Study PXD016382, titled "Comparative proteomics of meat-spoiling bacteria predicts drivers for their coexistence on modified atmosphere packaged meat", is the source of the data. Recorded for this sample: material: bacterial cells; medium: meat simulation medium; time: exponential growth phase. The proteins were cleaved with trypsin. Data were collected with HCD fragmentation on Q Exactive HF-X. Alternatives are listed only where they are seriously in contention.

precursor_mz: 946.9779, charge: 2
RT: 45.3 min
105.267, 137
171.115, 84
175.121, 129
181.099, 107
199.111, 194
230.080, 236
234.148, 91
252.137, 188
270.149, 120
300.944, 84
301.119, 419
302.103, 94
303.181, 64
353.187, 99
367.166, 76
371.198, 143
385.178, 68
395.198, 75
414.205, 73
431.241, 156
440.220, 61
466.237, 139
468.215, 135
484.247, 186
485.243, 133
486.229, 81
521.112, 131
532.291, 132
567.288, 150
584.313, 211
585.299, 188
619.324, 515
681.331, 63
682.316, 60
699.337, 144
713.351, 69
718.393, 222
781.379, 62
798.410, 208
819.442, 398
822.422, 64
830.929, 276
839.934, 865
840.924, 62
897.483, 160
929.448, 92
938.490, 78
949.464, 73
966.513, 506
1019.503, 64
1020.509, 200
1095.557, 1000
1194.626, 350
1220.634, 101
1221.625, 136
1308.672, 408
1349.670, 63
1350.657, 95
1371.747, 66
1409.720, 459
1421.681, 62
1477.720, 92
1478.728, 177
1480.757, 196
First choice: VDPTATNVEFTVSTGAQR
Estimated confidence: fairly high
Formula: C80H129N23O30
Monoisotopic mass: 1891.9276 Da
Cleavages seen: 14 of 17
Precursor neutral mass: 1891.941 Da
Order not fixed by the main ion series: V1-D2, P3-T4, G15-A16
Assignments:
175.121: y1
303.181: y2
431.241: y4
532.291: y5
619.324: y6
718.393: y7
819.442: y8
966.513: y9
1095.557: y10
1194.626: y11
1308.672: y12
1409.720: y13
1480.757: y14
839.934: y16^2
484.247: b5
585.299: b6
699.337: b7
798.410: b8
830.929: y16-18^2
395.198: b4-18
466.237: b5-18
567.288: b6-18
681.331: b7-18
682.316: b7-17
781.379: b8-17
171.115: int(PT-28)
181.099: int(PT-18)
199.111: int(PT)
252.137: int(PTA-18)
270.149: int(PTA)
371.198: int(PTAT)
385.178: int(DPTA)
485.243: int(PTATN)
584.313: int(PTATNV)